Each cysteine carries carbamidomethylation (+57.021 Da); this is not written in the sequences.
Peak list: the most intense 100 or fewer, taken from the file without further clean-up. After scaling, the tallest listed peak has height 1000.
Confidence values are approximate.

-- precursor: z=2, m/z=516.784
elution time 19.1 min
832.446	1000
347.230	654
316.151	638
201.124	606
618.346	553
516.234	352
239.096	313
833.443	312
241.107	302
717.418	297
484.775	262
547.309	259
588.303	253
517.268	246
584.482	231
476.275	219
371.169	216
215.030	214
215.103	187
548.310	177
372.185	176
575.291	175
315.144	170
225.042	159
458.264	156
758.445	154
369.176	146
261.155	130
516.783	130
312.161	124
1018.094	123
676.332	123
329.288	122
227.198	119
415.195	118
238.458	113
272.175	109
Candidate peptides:
1) TVDVAAEK[Lactyl]K	about even, 55%
2) TVDVAAEKK[Lactyl]	less likely, 15%
Peaks accounted for (best match):
- b_2, 201.124
- internal VD, 215.103
- b_3, 316.151
- y_2, 347.230
- y_3-H2O, 458.264
- y_3, 476.275
- precursor^2, 516.783
- y_4, 547.309
- y_4 iso1, 548.310
- y_5, 618.346
- y_6, 717.418
- y_7, 832.446
- y_7 iso1, 833.443

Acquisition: The sample was sourced from Homo sapiens. Experimental condition: strain: HepG2; material: cells; health: hepatoblastoma; genotype: wild type; extract: lysine lactylation peptide enrichment (pan anti-Kla). Proteolytic enzyme: trypsin. Measured on Q Exactive HF (HCD).